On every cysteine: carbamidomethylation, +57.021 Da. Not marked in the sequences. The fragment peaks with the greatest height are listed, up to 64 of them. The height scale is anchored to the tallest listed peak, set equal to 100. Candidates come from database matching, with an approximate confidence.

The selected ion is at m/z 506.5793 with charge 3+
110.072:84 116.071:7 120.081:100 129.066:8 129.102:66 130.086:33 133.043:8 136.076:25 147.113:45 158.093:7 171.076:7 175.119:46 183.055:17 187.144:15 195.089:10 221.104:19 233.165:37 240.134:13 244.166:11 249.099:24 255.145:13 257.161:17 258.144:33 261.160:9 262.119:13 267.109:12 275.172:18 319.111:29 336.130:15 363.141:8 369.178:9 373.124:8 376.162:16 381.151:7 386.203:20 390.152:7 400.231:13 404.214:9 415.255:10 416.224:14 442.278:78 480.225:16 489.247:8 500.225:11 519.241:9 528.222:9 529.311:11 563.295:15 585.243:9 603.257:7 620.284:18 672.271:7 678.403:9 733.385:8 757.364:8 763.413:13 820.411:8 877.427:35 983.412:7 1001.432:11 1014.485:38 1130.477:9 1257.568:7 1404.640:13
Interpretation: IFNEHGSLTDEQK
Reliability: 99%
Modifications: none
Chemical formula: C65H100N18O24
Precursor mass error: +0.2 ppm
Share of listed intensity explained: 56%
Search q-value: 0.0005
Residues the ladder does not order: N3-E4, S7-L8
Assignments: imm(H) = 110.072, imm(F) = 120.081, y1-H2O = 129.102, y1-NH3 = 130.086, y1 = 147.113, int(HG) = 195.089, a2 = 233.165, int(EH-H2O) = 249.099, y2-H2O = 257.161, y2-NH3 = 258.144, b2 = 261.160, int(FN) = 262.119, int(EH) = 267.109, y2 = 275.172, int(NEH-H2O) = 363.141, int(NEH) = 381.151, y3-H2O = 386.203, y3 = 404.214, y4 = 519.241, int(FNEH) = 528.222, y5-NH3 = 603.257, y5 = 620.284, y7 = 820.411, y8 = 877.427, y9 = 1014.485, y11 = 1257.568, y12 = 1404.640

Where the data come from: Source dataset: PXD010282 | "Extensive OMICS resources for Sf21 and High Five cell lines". The study covers Spodoptera frugiperda and Trichoplusia ni. Conditions of this sample: strain: Sf21; material: cells; extract: tryptic peptides, high pH reversed-phase prefractionated; method: MaxQuant Andromeda peak list, HCD FTMS. The enzyme used for digestion was trypsin. Multiply charged fragments may be listed at their singly charged m/z, since the data were charge-deconvoluted.